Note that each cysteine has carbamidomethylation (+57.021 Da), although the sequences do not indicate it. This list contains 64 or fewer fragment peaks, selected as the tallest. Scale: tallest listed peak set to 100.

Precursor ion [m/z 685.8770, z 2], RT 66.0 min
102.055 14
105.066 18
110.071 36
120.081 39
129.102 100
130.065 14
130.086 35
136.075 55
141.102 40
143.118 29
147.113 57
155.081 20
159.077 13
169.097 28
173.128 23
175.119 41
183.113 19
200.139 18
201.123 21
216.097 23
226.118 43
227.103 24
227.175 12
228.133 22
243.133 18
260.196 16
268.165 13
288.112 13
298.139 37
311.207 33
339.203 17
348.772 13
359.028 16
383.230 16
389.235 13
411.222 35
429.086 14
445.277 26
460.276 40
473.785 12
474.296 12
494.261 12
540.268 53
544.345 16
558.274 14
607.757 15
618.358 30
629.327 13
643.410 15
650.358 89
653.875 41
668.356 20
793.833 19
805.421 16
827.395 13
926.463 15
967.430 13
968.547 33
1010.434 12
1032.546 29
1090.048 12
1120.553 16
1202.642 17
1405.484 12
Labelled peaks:
ion	m/z
y1-18	129.102
y13^2	650.358
y1	147.113
b3	226.118
p-64^2	653.875
a2	141.102
y1-17	130.086
y10-64	968.547
a4	311.207
y13-64^2	618.358
y10	1032.546
b2	169.097
y4	445.277
internal GLG	228.133
y12	1202.642
b4	339.203
y2	260.196
y5	544.345
y6	643.410
b10	926.463
internal PGL	268.165
b9	827.395
Candidate: APGLGM[+15.9949]NAVVANLK, confident, 99%
Mods: oxidation on M6 | Molecular formula: C59H103N17O18S | Monoisotopic mass: 1369.7388 Da | Precursor error: +0.5 ppm | Matched intensity: 45% | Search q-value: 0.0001 | Protein: Glycine cleavage system P protein (AXG93_1062s1130, A0A176W5Y8) | Position in protein: 261-274 | Protein's organism: Marchantia polymorpha

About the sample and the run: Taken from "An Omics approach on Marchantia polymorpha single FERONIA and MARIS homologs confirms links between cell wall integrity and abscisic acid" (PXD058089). Species sampled: Marchantia polymorpha. Conditions of this sample: run type: fraction series; material: thallus with rhizoids; pooled conditions: Tak-1, Tak-2, Mpfer-1, Mpmri-1; extract: strong cation exchange fractionation; fraction: SCX fraction 8. Enzyme: trypsin. Acquisition details: instrument Q Exactive Plus, fragmentation HCD.